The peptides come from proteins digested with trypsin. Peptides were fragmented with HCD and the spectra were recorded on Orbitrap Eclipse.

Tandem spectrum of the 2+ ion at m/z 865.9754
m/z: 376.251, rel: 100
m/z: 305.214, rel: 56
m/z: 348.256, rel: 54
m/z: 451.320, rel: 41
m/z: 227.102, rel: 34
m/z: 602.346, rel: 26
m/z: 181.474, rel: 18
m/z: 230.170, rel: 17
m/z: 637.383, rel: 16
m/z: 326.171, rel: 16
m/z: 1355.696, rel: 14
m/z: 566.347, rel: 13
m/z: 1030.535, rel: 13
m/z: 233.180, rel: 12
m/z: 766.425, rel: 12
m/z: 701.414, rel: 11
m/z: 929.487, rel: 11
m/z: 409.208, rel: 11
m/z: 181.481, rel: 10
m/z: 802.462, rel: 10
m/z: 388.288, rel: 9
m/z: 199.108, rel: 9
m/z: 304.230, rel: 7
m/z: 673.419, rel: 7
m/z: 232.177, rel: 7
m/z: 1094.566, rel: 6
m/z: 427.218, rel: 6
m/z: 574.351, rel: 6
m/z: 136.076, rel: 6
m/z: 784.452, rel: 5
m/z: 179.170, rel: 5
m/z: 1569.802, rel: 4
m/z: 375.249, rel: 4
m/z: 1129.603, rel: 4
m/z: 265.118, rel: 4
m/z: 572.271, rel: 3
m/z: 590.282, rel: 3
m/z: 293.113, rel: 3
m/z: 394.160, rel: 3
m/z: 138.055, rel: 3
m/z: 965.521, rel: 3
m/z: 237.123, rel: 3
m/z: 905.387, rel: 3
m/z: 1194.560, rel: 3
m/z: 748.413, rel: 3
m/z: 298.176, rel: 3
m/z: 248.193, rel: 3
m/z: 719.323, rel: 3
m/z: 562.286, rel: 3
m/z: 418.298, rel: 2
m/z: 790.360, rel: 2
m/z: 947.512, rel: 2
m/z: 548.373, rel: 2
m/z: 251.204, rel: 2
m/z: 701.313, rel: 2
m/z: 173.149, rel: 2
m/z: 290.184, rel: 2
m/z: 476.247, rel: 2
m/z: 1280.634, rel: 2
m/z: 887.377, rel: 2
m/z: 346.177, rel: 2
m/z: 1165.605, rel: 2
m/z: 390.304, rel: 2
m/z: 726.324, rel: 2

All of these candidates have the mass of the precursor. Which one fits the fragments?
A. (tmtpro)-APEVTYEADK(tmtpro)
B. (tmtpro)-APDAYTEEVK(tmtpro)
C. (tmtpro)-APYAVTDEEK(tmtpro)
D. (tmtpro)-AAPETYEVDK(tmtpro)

A fits best.

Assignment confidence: firm
Peak labels: [(136.08, "Y immonium"), (199.11, "internal PE-CO"), (227.10, "internal PE"), (237.12, "internal TY-CO"), (265.12, "internal TY"), (293.11, "internal YE"), (305.21, "tag ion"), (326.17, "internal PEV"), (348.26, "a1"), (376.25, "b1"), (394.16, "internal TYE"), (427.22, "internal PEVT"), (451.32, "y1"), (566.35, "y2"), (574.35, "a3"), (590.28, "internal PEVTY"), (602.35, "b3"), (637.38, "y3"), (673.42, "a4"), (701.41, "b4"), (719.32, "internal PEVTYE"), (748.41, "y4-H2O"), (766.43, "y4"), (784.45, "b5-H2O"), (802.46, "b5"), (929.49, "y5"), (947.51, "b6-H2O"), (965.52, "b6"), (1030.54, "y6"), (1094.57, "b7"), (1129.60, "y7"), (1165.61, "b8"), (1280.63, "b9"), (1355.70, "y9")]